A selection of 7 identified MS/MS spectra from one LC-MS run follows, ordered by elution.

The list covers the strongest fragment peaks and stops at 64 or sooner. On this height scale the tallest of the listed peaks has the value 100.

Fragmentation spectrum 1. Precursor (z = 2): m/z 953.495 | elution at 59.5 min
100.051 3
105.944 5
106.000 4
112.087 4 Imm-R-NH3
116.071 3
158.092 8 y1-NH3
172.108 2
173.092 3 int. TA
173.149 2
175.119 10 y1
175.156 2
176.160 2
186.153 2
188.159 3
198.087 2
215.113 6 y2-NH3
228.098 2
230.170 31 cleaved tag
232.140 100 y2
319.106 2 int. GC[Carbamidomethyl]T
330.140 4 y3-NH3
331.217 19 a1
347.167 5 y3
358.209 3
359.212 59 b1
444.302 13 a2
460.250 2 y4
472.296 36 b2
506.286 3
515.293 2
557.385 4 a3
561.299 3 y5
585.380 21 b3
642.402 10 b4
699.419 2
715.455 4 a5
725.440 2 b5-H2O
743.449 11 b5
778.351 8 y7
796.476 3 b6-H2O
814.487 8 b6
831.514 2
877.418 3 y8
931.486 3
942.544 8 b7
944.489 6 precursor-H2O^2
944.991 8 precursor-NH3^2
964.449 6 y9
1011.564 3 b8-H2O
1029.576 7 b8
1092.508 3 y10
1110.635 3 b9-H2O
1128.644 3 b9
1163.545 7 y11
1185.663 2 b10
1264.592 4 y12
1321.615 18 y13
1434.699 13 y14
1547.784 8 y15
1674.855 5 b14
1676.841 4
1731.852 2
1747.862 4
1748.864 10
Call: [TMT6plex]-EILGTAQSVGC[Carbamidomethyl]TIDGR (0.99)

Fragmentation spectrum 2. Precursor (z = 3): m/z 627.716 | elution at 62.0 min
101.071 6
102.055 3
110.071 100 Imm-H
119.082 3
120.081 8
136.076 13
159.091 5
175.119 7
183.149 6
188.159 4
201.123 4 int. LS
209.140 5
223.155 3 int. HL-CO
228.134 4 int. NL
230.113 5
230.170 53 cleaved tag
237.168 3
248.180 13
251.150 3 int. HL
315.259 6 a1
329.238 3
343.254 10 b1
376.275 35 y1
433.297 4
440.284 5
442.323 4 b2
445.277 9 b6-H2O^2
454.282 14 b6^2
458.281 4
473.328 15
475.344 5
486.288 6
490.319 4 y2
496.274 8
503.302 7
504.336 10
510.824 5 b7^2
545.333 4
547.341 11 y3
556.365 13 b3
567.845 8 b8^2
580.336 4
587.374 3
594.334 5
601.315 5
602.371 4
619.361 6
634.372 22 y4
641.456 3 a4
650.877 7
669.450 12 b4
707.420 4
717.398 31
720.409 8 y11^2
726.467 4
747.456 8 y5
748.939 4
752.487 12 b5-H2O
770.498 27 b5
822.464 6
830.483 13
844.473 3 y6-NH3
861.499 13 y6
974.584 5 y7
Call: [TMT6plex]-LVNLTHLNLSGNK[TMT6plex] (0.99)

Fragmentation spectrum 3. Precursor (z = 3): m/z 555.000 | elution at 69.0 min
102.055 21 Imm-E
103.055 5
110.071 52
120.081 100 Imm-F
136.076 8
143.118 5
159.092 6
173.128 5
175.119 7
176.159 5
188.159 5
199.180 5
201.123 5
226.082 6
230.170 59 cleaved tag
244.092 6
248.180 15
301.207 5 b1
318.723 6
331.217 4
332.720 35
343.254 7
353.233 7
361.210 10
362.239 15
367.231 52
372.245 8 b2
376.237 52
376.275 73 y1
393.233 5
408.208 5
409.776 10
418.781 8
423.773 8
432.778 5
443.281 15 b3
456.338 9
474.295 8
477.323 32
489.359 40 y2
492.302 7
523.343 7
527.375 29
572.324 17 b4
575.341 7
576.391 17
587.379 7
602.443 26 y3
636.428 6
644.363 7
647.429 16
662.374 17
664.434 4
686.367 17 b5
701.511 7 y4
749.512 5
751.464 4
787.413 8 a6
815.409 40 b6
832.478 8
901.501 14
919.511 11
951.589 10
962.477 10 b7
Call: [TMT6plex]-AAAENEFVLLK[TMT6plex] (0.99)
Probable co-eluting peptide: [TMT6plex]-TLMSLGSVAVTK[TMT6plex] (3+), giving y2 477.323, b3 575.341, y3 576.391, y4 647.429, b4 662.374, b6 832.478, b7 919.511

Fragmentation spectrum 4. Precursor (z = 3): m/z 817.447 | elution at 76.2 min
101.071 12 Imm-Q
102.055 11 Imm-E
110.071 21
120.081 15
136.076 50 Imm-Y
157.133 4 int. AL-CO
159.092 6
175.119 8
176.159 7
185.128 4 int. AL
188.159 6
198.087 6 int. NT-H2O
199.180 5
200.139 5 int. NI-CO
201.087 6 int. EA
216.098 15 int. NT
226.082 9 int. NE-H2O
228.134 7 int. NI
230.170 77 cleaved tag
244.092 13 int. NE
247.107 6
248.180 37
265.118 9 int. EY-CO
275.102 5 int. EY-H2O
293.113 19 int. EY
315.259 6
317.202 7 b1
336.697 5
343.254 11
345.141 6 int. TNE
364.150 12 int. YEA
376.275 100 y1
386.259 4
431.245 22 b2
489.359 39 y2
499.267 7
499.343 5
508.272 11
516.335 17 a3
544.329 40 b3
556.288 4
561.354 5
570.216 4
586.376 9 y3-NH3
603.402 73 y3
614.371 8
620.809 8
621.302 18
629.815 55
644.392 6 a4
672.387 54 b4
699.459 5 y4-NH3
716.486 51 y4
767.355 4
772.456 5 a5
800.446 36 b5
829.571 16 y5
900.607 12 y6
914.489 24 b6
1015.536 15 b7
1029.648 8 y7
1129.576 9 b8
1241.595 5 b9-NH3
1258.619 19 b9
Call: [TMT6plex]-SNIQQNTNEYEALLNIK[TMT6plex] (0.99)

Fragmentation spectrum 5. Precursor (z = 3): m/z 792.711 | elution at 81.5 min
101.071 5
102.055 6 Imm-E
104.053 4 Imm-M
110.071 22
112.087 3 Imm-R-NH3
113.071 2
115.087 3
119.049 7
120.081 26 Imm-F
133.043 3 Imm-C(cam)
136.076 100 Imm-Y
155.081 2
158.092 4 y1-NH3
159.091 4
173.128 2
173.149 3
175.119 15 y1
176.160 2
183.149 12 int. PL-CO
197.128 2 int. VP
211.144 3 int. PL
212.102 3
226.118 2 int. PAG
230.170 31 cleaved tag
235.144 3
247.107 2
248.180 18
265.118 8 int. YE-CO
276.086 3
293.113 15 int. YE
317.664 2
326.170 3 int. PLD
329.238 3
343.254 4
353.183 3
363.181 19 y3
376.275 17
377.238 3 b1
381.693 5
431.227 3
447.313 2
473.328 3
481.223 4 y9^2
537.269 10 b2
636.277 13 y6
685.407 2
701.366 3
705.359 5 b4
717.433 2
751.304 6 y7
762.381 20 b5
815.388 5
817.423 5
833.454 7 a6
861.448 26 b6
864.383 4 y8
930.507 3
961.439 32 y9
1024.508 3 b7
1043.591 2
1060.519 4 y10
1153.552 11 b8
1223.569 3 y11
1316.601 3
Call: [TMT6plex]-FC[Carbamidomethyl]PAGVYEYVPLDTGDGMR (0.99)

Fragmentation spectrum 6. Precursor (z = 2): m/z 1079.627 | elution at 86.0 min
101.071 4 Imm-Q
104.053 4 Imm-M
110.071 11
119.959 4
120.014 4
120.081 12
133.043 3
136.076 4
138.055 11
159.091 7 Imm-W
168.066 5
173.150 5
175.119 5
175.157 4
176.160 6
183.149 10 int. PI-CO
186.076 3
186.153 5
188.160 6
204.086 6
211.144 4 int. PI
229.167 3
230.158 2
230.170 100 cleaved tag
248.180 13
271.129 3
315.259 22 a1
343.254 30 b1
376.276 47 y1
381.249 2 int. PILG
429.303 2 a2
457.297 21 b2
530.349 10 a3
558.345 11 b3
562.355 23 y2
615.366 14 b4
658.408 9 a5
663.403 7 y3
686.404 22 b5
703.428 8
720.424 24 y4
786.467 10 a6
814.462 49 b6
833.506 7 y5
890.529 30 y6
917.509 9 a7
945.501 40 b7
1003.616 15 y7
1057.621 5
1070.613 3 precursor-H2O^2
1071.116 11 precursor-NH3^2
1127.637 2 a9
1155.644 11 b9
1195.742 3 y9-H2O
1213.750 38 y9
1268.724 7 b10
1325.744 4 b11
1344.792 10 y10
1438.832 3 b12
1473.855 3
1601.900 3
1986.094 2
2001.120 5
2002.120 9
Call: [TMT6plex]-LNTGAQMPILGLGTWK[TMT6plex] (0.99)

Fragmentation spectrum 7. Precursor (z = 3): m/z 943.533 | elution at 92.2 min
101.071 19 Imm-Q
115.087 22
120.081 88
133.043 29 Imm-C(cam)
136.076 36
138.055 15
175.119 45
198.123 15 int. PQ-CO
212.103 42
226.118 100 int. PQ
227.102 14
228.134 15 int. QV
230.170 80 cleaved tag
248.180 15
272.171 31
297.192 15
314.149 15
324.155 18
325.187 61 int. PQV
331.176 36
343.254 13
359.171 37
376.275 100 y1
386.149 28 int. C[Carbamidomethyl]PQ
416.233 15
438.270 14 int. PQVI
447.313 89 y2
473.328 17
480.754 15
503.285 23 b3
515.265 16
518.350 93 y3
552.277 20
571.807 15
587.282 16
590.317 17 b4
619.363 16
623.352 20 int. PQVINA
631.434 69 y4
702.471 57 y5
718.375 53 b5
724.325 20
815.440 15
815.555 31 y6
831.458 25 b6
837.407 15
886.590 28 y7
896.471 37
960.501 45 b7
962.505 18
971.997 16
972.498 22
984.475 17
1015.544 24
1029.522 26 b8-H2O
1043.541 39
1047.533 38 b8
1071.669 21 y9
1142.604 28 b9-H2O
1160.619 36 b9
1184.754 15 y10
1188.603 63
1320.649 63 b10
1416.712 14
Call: [TMT6plex]-MAASQLESLC[Carbamidomethyl]PQVINAALALAAK[TMT6plex] (0.99)

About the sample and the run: Material from Oreochromis niloticus niloticus was analysed. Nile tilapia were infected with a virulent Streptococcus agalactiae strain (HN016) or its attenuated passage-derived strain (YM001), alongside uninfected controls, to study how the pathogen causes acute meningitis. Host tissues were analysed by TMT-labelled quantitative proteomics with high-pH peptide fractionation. enzyme=trypsin. Instrument: Q Exactive; fragmentation: HCD.